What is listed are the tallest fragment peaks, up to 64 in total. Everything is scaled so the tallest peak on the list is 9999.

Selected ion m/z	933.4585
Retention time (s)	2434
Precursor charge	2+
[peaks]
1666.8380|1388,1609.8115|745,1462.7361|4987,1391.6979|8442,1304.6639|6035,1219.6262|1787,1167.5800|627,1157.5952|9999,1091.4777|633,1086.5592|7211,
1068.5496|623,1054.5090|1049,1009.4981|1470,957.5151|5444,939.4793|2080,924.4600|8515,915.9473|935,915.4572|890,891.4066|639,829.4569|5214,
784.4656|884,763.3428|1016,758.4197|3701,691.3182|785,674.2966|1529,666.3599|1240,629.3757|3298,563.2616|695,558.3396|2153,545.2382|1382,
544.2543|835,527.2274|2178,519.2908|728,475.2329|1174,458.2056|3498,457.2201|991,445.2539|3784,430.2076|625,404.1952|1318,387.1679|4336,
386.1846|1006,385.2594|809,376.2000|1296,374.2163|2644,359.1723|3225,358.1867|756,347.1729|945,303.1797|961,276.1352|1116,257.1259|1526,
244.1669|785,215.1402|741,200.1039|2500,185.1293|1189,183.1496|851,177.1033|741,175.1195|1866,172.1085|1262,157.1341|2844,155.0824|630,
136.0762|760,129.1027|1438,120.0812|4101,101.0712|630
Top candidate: QAGFASFAEQAEALAAQR, probable, 90%
Molecular formula: C81H124N24O27
Monoisotopic mass: 1864.9068 Da
Precursor mass error: -2.3 ppm
Intensity explained: 80%
Cleavages seen: 16 of 17
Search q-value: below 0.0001
Assigned peaks: 175.12 is y1; 303.18 is y2; 374.22 is y3; 445.25 is y4; 558.34 is y5; 629.38 is y6; 758.42 is y7; 829.46 is y8; 957.52 is y9; 1086.56 is y10; 1157.60 is y11; 1304.66 is y12; 1391.70 is y13; 1462.74 is y14; 1609.81 is y15; 1666.84 is y16; 200.10 is b2; 257.13 is b3; 404.20 is b4; 475.23 is b5; 1068.55 is y10-H2O; 386.18 is b4-H2O; 387.17 is b4-NH3; 457.22 is b5-H2O; 458.21 is b5-NH3; 544.25 is b6-H2O; 545.24 is b6-NH3; 691.32 is b7-H2O; 763.34 is b8-NH3; 891.41 is b9-H2O; 1091.48 is b11-NH3; 101.07 is a1; 172.11 is a2; 376.20 is a4; 924.46 is prec-H2O++; 157.13 is internal AL-CO; 185.13 is internal AL; 276.14 is internal AGF; 347.17 is internal AGFA; 120.08 is immonium F

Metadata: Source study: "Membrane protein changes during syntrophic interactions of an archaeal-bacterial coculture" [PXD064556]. Species in the dataset: Nitratidesulfovibrio vulgaris str. Hildenborough and Methanococcus maripaludis S2. Recorded for this sample: material: whole cells; medium: CCMA medium, anaerobic, 37 °C; time: stationary phase. Cleavage enzyme: trypsin. Instrument = Orbitrap Exploris 480; fragmentation = HCD.